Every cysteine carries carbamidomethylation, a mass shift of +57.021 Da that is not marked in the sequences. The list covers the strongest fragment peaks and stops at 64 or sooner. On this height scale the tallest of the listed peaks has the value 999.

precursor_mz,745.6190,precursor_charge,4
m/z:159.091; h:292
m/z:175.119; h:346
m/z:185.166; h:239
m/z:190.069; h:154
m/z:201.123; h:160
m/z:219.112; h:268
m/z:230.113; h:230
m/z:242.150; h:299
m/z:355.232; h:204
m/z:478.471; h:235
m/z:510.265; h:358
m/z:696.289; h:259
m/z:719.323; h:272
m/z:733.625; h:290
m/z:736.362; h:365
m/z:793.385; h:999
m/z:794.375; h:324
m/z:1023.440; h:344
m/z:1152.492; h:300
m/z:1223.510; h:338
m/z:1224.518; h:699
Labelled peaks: 175.119 y1, 201.123 int SL, 219.112 int AF, 230.113 int TQ, 242.150 b2, 355.232 b3, 510.265 y4, 736.362 y6, 793.385 y7, 1023.440 y9, 1152.492 y10, 1223.510 y11
Proposed sequence: IQLAQSLASGAAFVTQAVAEDDGPEAYTR (0.90)
Mods: none; Molecular formula: C129H203N35O46; Monoisotopic mass: 2978.4621 Da; Cleavages seen: 9 of 28; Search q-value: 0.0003; Source protein: HTH-type transcriptional regulator HexR (hexR, O68281); Protein positions: 69-97; Taxon: Pseudomonas aeruginosa; Measured neutral mass: 2978.447 Da

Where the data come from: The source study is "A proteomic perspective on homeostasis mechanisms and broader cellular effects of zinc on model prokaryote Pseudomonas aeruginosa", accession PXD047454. Species of origin: Pseudomonas aeruginosa PAO1. The sample: material: cells; medium: M9 minimal medium; time: 16 h (mid-log phase). Digestion: trypsin. The measurements were made on Q Exactive.